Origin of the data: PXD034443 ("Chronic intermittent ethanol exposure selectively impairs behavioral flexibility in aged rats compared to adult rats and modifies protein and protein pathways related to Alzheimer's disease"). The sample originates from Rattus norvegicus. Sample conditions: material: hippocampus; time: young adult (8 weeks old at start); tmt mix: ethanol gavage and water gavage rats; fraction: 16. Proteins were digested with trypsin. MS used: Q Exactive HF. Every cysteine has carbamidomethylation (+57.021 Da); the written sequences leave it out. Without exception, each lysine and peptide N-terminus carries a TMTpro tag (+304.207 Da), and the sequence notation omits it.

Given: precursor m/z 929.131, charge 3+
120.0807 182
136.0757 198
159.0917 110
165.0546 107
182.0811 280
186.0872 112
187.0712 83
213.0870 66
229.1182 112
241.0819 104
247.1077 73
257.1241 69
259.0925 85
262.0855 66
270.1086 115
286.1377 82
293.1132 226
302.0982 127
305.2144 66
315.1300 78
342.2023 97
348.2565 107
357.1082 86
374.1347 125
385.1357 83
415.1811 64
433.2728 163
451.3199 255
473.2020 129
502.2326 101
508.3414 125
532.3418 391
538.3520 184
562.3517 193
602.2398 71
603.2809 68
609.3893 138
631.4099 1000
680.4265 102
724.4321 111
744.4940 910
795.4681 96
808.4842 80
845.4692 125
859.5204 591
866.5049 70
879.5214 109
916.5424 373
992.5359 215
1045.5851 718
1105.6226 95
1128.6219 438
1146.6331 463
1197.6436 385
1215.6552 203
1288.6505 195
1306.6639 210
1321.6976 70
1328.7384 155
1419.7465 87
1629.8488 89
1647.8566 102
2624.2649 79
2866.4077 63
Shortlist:
1) QVVIDGETCLLDILDTAGQEEY 0.99
Modifications: only the fixed ones
Formula: C114[13C]7H194N26[15N]2O44S
Calculated mass: 2784.3700 Da
Explained intensity: 65%
Backbone bonds with an ion: 12 of 21
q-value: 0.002
Neutral mass: 2784.371 Da
Termini: one end was not made by the enzyme
Fragment annotation: imm(Y) 136.0757; y1 182.0811; GQ internal 186.0872; GE internal 187.0712; ID internal 229.1182; EE-H2O internal 241.0819; AGQ internal 257.1241; EE internal 259.0925; TC internal 262.0855; IDG internal 286.1377; y2-H2O 293.1132; DGE internal 302.0982; tag ion 305.2144; GQE internal 315.1300; LLD internal 342.2023; IDGE internal 415.1811; b1 433.2728; CLLD internal 502.2326; b2 532.3418; b3 631.4099; b4 744.4940; b5 859.5204; b6 916.5424; b7 1045.5851; b8-H2O 1128.6219; b8 1146.6331; b9-H2O 1288.6505; b9 1306.6639; b10 1419.7465; b12-H2O 1629.8488; b12 1647.8566